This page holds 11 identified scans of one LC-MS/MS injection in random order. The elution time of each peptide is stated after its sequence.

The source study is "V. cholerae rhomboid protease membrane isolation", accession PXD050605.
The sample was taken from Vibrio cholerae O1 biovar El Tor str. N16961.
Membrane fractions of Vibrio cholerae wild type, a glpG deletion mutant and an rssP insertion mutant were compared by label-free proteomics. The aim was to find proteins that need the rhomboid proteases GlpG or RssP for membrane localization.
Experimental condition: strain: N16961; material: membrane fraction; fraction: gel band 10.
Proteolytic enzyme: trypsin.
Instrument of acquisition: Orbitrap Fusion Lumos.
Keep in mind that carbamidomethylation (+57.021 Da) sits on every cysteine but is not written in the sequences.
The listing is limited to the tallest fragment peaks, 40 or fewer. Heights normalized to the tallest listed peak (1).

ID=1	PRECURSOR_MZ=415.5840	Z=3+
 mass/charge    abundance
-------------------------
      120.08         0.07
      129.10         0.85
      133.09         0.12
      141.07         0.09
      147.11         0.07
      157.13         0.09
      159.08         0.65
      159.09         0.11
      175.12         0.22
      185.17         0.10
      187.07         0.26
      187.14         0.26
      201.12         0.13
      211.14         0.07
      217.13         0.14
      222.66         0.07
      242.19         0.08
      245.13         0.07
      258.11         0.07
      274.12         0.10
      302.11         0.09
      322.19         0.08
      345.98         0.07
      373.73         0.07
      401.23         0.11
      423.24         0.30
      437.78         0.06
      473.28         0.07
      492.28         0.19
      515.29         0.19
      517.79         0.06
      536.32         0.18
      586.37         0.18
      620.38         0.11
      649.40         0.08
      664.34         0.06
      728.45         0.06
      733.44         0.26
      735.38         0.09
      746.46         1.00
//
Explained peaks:
120.08 F immonium
159.08 a2
175.12 y1
187.07 b2
211.14 int(PL)
242.19 int(LK)
258.11 b3
322.19 y2
373.73 y6++
423.24 y3
437.78 y7++
536.32 y4
649.40 y5
728.45 y6-H2O
746.46 y6
What it could be:
1) DAALKPLLTFR, 99%
RT: 21.8 min

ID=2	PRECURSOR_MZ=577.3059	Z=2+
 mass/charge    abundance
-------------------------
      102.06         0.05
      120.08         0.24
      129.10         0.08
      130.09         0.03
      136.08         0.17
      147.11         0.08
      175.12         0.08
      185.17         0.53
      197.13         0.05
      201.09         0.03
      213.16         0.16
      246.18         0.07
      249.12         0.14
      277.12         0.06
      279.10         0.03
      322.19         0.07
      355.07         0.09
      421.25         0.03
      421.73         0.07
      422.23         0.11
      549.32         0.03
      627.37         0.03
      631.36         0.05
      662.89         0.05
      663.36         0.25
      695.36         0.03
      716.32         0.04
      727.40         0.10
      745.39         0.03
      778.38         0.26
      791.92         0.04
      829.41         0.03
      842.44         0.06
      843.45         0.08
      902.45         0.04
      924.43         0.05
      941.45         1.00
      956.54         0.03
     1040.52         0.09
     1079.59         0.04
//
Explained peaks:
120.08 F immonium
136.08 Y immonium
175.12 y1
185.17 a2
213.16 b2
279.10 int(YD)
322.19 y2
421.25 y3
549.32 y4
663.36 y5
716.32 b6-NH3
778.38 y6
924.43 y7-NH3
941.45 y7
1040.52 y8
What it could be:
1) LVYDNQVFR, 99%
RT: 19.5 min

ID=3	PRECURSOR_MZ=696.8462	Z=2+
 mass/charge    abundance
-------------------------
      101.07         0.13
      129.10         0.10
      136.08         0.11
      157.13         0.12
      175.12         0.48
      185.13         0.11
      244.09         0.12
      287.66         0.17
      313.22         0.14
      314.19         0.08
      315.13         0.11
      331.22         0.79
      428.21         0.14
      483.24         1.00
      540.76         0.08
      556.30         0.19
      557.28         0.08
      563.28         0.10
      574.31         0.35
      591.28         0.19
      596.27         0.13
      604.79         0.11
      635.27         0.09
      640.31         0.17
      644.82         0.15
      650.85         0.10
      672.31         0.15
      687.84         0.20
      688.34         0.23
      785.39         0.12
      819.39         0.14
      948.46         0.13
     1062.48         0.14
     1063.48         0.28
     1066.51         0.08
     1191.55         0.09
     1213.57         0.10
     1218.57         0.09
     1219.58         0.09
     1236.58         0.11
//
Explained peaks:
101.07 Q immonium
136.08 Y immonium
157.13 a2
175.12 y1
185.13 b2
244.09 int(QD)
314.19 y2-NH3
315.13 int(AQD)
331.22 y2
428.21 b4
483.24 y7++
540.76 y8++
556.30 y4-H2O
557.28 y4-NH3
563.28 a5
574.31 y4
591.28 b5
596.27 y9-NH3++
604.79 y9++
640.31 y10++
672.31 y5-NH3
687.84 precursor-H2O++
688.34 precursor-H2O++ 13C
785.39 y6-NH3
819.39 b7
948.46 y7-NH3
1062.48 b9
1063.48 y8-NH3
1191.55 y9-NH3
1218.57 b10
1219.58 b10 13C
What it could be:
1) LAQDYIDQDRR, 99%
RT: 14.4 min

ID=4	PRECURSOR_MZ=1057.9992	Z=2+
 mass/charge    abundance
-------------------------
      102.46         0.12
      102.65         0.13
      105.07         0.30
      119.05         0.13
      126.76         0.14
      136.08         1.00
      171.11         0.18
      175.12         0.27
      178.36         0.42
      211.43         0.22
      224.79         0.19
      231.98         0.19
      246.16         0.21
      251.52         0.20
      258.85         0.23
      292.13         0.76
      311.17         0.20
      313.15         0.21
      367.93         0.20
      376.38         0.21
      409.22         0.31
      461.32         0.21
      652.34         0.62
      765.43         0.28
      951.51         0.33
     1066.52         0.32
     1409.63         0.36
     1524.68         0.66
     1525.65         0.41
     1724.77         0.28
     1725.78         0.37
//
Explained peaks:
136.08 Y immonium
171.11 int(LG)
175.12 y1
246.16 y2
292.13 b3
409.22 y3
652.34 y6
765.43 y7
951.51 y8
1066.52 y9
1409.63 y12
1524.68 y13
1724.77 y15
1725.78 y15 13C
What it could be:
1) AGYVSIDNNDDWLGSVYAR, 90%
RT: 25.9 min

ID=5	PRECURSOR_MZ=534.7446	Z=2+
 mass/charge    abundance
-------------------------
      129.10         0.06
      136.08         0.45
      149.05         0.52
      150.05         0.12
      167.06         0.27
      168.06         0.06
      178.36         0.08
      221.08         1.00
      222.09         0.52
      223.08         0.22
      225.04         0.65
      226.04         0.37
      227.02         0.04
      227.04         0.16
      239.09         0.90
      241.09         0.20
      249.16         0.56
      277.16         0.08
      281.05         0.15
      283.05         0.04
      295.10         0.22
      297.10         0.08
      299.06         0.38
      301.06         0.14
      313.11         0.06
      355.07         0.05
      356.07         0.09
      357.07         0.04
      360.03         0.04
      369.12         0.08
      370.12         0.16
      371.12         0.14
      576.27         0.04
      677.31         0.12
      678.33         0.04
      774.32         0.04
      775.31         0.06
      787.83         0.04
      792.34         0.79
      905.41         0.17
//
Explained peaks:
129.10 y1-H2O
136.08 Y immonium
249.16 a2
277.16 b2
576.27 y5
677.31 y6
774.32 y7-H2O
775.31 y7-NH3
792.34 y7
905.41 y8
What it could be:
1) YIDTNGEEK, 99%
RT: 12.1 min

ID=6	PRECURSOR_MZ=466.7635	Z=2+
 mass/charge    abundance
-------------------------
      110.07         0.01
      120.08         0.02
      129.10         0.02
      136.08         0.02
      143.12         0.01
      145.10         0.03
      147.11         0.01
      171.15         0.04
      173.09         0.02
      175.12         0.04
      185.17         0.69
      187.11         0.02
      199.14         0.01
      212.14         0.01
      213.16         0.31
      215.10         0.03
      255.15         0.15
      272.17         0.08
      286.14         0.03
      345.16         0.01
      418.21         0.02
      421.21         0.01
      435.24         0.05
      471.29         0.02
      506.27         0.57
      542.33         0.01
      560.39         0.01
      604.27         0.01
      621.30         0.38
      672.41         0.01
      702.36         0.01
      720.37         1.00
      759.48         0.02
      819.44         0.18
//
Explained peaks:
136.08 Y immonium
171.15 int(VV-CO)
175.12 y1
185.17 a2
187.11 int(VD-CO)
199.14 int(VV)
213.16 b2
215.10 int(VD)
255.15 y2-NH3
272.17 y2
286.14 int(VDA)
418.21 y3-NH3
435.24 y3
506.27 y4
604.27 y5-NH3
621.30 y5
702.36 y6-H2O
720.37 y6
819.44 y7
What it could be:
1) IVVDAYPR, 99%
RT: 16.3 min

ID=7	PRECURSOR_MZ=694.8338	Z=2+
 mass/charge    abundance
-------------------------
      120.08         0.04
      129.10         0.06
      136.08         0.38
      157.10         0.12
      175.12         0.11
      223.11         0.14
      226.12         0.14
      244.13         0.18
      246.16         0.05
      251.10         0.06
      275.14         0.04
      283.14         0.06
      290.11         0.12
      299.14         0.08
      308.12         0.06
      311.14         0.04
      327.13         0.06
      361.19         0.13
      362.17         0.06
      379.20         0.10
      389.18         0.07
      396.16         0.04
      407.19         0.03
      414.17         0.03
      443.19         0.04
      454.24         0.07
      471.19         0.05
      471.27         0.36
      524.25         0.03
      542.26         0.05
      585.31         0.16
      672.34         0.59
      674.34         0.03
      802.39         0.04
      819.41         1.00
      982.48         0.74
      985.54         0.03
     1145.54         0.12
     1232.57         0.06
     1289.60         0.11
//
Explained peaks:
120.08 F immonium
129.10 a2
136.08 Y immonium
157.10 b2
175.12 y1
223.11 int(SY-CO)
226.12 b3-H2O
244.13 b3
246.16 y2
251.10 int(SY)
283.14 int(YF-CO)
290.11 int(GSY-H2O)
299.14 int(YY-CO)
308.12 int(GSY)
311.14 int(YF)
327.13 int(YY)
379.20 a4
389.18 b4-H2O
396.16 int(SYY-H2O)
407.19 b4
414.17 int(SYY)
454.24 y4-NH3
471.19 int(GSYY)
471.27 y4
585.31 y5
672.34 y6
802.39 y7-NH3
819.41 y7
982.48 y8
1145.54 y9
1232.57 y10
1289.60 y11
What it could be:
1) VGSYYFSNPQAR, 99%
RT: 17.9 min

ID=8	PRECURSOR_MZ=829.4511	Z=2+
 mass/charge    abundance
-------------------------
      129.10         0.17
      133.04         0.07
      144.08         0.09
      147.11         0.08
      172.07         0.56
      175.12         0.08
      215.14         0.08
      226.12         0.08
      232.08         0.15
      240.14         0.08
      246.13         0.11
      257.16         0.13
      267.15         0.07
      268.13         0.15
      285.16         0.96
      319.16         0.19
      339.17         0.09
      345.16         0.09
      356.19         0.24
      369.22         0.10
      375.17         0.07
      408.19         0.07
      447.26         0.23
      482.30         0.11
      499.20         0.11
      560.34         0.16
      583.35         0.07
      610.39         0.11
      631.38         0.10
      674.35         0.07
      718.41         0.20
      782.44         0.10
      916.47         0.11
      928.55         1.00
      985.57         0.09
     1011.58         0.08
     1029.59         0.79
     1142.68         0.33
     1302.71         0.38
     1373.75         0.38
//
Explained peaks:
129.10 y1-H2O
133.04 C(cam) immonium
144.08 a2
147.11 y1
172.07 b2
215.14 int(IT)
232.08 int(AC)
257.16 a3
267.15 b3-H2O
268.13 b3-NH3
285.16 b3
319.16 y3
339.17 b4-NH3
345.16 int(LAC)
356.19 b4
369.22 int(PLSA)
375.17 int(CIT)
447.26 y4
482.30 int(PLSAL)
499.20 b5-NH3
560.34 y5
610.39 int(PLSALK)
631.38 y6
718.41 y7
928.55 y9
1011.58 y10-H2O
1029.59 y10
1142.68 y11
1302.71 y12
1373.75 y13
What it could be:
1) NGLACITPLSALKGDK, 99%
RT: 21.3 min

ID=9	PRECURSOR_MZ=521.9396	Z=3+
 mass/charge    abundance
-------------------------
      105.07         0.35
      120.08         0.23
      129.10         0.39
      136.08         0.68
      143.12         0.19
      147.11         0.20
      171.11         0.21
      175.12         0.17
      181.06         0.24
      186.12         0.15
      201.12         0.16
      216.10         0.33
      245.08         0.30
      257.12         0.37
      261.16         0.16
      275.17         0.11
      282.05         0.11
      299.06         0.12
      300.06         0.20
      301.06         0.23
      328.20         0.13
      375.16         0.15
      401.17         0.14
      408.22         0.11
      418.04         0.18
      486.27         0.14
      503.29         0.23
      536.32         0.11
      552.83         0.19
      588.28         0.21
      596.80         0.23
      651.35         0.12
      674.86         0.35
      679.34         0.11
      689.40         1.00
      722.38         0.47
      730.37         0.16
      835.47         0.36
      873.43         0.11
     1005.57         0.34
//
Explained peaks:
120.08 F immonium
129.10 y1-H2O
147.11 y1
216.10 b2
261.16 y2
401.17 int(DEVG)
408.22 y3
503.29 y9++
536.32 y4
552.83 y10++
651.35 y5
674.86 y12++
722.38 y6
730.37 y13-NH3++
835.47 y7
1005.57 y9
What it could be:
1) SQDEVGLLADKFNK, 99%
RT: 20.2 min

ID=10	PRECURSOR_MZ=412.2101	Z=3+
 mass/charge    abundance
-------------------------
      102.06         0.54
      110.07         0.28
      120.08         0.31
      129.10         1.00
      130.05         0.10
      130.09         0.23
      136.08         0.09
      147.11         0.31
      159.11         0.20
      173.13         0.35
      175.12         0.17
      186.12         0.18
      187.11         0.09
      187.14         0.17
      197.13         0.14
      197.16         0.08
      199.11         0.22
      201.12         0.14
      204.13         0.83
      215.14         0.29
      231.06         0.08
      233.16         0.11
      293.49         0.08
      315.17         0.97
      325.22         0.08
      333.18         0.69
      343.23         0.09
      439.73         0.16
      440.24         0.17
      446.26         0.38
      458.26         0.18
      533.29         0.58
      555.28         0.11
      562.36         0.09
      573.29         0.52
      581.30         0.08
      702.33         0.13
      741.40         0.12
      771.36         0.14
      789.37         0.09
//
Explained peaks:
102.06 E immonium
129.10 y1-H2O
130.09 y1-NH3
147.11 y1
173.13 int(SI-CO)
186.12 y2-H2O
187.11 y2-NH3
187.14 int(TL-CO)
197.13 int(TL-H2O)
201.12 int(SI)
204.13 y2
215.14 int(TL)
231.06 int(DD)
315.17 y3-H2O
325.22 b3-H2O
333.18 y3
343.23 b3
446.26 y4
458.26 b4
533.29 y5
555.28 b5-H2O
573.29 b5
702.33 b6
771.36 b7-H2O
789.37 b7
What it could be:
1) KTLDDESIEGK, 99%
RT: 13.2 min

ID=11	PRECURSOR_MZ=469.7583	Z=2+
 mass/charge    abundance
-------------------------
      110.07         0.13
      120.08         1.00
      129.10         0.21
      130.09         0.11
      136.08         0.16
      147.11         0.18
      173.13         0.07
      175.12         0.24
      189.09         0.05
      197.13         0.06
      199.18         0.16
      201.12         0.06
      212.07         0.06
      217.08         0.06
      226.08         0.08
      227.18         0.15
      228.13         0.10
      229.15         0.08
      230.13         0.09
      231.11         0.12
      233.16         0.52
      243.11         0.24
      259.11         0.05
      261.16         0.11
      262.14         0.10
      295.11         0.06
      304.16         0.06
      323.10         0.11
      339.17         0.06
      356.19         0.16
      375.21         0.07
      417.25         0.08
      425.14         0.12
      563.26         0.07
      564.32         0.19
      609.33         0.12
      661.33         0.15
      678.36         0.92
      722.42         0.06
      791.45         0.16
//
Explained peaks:
120.08 F immonium
175.12 y1
228.13 int(LN)
233.16 a2
261.16 b2
304.16 y2
375.21 b3
417.25 y3
564.32 y4
661.33 y5-NH3
678.36 y5
791.45 y6
What it could be:
1) FLNFIER, 99%
RT: 22.0 min